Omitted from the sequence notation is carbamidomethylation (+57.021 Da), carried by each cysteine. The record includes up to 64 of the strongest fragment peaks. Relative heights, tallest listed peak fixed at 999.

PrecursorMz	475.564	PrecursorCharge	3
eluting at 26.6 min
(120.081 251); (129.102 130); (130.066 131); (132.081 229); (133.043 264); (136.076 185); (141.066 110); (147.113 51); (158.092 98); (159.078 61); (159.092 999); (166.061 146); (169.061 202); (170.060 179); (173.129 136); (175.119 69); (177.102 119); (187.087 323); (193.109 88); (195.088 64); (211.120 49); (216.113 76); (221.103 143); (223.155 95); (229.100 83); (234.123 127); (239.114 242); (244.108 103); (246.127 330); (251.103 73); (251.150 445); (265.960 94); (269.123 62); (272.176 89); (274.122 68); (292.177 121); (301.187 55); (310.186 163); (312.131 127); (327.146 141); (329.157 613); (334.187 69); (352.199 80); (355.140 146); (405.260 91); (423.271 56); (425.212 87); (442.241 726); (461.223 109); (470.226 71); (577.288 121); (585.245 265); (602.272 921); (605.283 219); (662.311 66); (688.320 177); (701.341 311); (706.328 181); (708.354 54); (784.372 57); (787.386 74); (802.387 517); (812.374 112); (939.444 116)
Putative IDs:
- EGWIHTVCIN(-17.03)GR: 0.70
- something else: 0.30
Neutral mass: 1423.670 Da
Peak labels:
- imm. C(cam), 133.043
- y1-NH3, 158.092
- a2, 159.078
- imm. W, 159.092
- b2-H2O, 169.061
- y1, 175.119
- HT-CO internal, 211.120
- GW-CO internal, 216.113
- HT-H2O internal, 221.103
- IH-CO internal, 223.155
- HT internal, 239.114
- GW internal, 244.108
- CI-CO internal, 246.127
- IH internal, 251.150
- CI internal, 274.122
- y3-NH3, 312.131
- y3, 329.157
- IHT-H2O internal, 334.187
- IHT internal, 352.199
- b3-H2O, 355.140
- y4-NH3, 425.212
- y4, 442.241
- y8-H2O^2, 461.223
- y8^2, 470.226
- y5-NH3, 585.245
- y5, 602.272
- b5-H2O, 605.283
- y6, 701.341
- b6-H2O, 706.328
- y7-H2O, 784.372
- y7, 802.387
- y8, 939.444

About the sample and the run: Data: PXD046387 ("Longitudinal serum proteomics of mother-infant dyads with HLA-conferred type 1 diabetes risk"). The origin of the sample is Homo sapiens. Serum proteomes were profiled longitudinally in mother-infant dyads with HLA-conferred type 1 diabetes susceptibility, where infants were weaned to extensively hydrolyzed or regular infant formula. Maternal samples were taken in pregnancy, at delivery and postpartum, and infant samples from cord blood onward, to study feeding effects, dyad correlations and perinatal and age-related changes. Recorded for this sample: material: serum; clinical group: HLA-conferred type 1 diabetes risk; time: time of delivery. Proteins were subjected to digestion with trypsin. Note that the data were acquired on Q Exactive HF with HCD fragmentation.